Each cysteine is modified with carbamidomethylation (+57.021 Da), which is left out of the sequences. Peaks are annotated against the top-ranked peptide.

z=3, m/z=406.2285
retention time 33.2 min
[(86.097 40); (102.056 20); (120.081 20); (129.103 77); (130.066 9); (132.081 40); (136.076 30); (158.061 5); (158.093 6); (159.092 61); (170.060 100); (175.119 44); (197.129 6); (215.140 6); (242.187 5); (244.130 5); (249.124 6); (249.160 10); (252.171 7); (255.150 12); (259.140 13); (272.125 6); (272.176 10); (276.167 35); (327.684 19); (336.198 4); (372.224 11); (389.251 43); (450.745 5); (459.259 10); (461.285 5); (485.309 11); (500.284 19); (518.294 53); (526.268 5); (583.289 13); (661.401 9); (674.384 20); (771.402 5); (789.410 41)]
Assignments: y1 +R 175.119, y2 +T 276.167, y3 +L 389.251, y4 +E 518.294, y6 +GV 674.384, y7 +D 789.410, y8++ +K 459.259, y1-NH3 158.093, y2-NH3 259.140, y3-NH3 372.224, y4-H2O 500.284, y7-H2O 771.402, y8-NH3++ 450.745, b4-NH3 526.268, b5-NH3 583.289, a2 272.176, int(LT-H2O) 197.129, int(LT) 215.140, int(LK) 242.187, int(KD) 244.130, int(DGV) 272.125, Imm-L/I 86.097, Imm-E 102.056, Imm-W 159.092
Potential peptides:
- WLKDGVELTR [firm, 99%]
Modifications: none
Precursor error: +2.1 ppm
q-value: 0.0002
Observed mass: 1215.664 Da
Residues whose order the peaks leave open: W1-L2, G5-V6

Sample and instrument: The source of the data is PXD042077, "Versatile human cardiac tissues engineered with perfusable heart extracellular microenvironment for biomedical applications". The sample originates from Sus scrofa domesticus. Sample conditions: material: decellularized heart extracellular matrix hydrogel. The proteins were cleaved with trypsin. Spectra were recorded on Q Exactive HF using HCD fragmentation.